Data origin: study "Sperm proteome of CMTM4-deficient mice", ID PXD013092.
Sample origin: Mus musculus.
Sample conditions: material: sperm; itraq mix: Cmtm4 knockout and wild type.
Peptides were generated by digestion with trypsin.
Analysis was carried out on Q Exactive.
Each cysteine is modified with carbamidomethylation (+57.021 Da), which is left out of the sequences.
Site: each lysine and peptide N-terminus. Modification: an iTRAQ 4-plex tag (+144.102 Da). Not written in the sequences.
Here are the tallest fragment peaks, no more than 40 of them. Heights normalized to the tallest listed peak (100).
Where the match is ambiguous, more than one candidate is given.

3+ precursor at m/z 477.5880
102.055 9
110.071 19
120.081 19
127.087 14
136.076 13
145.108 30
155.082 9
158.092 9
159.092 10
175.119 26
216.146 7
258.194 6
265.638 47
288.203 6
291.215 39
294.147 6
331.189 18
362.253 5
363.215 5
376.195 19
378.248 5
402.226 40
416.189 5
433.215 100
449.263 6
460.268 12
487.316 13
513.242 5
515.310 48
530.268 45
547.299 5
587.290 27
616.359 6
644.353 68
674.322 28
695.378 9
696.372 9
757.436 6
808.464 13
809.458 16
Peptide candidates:
1. WAIELSGPGGGSR (confident)
Mods: only the fixed ones
Formula: C60[13C]3H99N18[15N]O19
Calculated monoisotopic mass: 1429.7436 Da
Bonds covered: 10 of 12
Precursor neutral mass: 1429.742 Da
Order not shown by the fragments: G10-S12
Fragment annotation: {"y1": 175.119, "y4": 376.195, "y5": 433.215, "y6": 530.268, "y6(2+)": 265.638, "y7": 587.290, "y7(2+)": 294.147, "y8": 674.322, "b1": 331.189, "b2": 402.226, "b3": 515.310, "b4": 644.353, "b5": 757.436, "y1-17": 158.092, "y5-17": 416.189, "y6-17": 513.242, "a3": 487.316, "a4": 616.359, "internal GP-28": 127.087, "internal GP": 155.082, "imm E": 102.055, "imm W": 159.092, "whole tag": 145.108}